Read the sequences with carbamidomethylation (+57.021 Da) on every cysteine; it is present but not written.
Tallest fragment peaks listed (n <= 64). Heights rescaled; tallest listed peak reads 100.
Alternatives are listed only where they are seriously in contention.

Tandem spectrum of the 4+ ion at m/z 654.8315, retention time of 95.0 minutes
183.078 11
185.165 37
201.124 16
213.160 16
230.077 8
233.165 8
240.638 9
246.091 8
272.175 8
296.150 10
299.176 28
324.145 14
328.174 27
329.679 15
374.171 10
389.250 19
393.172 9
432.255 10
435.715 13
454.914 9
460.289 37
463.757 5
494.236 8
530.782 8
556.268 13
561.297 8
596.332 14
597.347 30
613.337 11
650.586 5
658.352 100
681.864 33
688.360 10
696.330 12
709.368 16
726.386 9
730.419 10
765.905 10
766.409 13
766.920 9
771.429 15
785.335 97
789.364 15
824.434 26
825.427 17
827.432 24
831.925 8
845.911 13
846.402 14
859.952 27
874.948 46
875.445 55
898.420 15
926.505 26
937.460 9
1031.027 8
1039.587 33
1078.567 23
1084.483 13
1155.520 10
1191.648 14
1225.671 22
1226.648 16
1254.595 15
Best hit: GRNPMGGDIADAVHWLVTEHALTR - 99%
Mods: none
Monoisotopic mass: 2615.3027 Da
Precursor mass error: -2.2 ppm
Matched intensity: 60%
Neutral mass: 2615.297 Da
Residues the ladder does not order: G1-N3, P4-M5, G6-D8, L22-R24
Ion assignments:
183.078 11 unassigned
185.165 37 int(LV-CO)
201.124 16 int(VT)
213.160 16 int(LV)
230.077 8 int(GGD)
233.165 8 unassigned
240.638 9 unassigned
246.091 8 int(MGG)
272.175 8 unassigned
296.150 10 int(HW-CO)
299.176 28 y5^2
324.145 14 int(HW)
328.174 27 b3
329.679 15 unassigned
374.171 10 unassigned
389.250 19 y3
393.172 9 b8^2
432.255 10 unassigned
435.715 13 unassigned
454.914 9 y11^3
460.289 37 y4
463.757 5 y8^2
494.236 8 unassigned
530.782 8 unassigned
556.268 13 b5
561.297 8 unassigned
596.332 14 unassigned
597.347 30 y5
613.337 11 y10^2
650.586 5 unassigned
658.352 100 unassigned
681.864 33 y11^2
688.360 10 unassigned
696.330 12 b14^2
709.368 16 y6-NH3
726.386 9 y6
730.419 10 unassigned
765.905 10 unassigned
766.409 13 unassigned
766.920 9 y13^2
771.429 15 unassigned
785.335 97 b8
789.364 15 b15^2
824.434 26 y14^2
825.427 17 unassigned
827.432 24 y7
831.925 8 unassigned
845.911 13 b16^2
846.402 14 unassigned
859.952 27 y15^2
874.948 46 unassigned
875.445 55 unassigned
898.420 15 b9
926.505 26 y8
937.460 9 b18-NH3^2
1031.027 8 y19^2
1039.587 33 y9
1078.567 23 unassigned
1084.483 13 b11
1155.520 10 b12
1191.648 14 unassigned
1225.671 22 y10
1226.648 16 unassigned
1254.595 15 b13
Another precursor seems to contribute: LRLPSYFSNLLPEGSLR (3+), giving y4 432.255, y5 561.297, y6 658.352, b9 1078.567, b10 1191.648

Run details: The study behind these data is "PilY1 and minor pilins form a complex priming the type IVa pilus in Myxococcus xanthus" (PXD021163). The material is from Myxococcus xanthus DK 1622. The sample: strain: DK1622 derivative. Proteins were subjected to digestion with trypsin. The instrument was Q Exactive.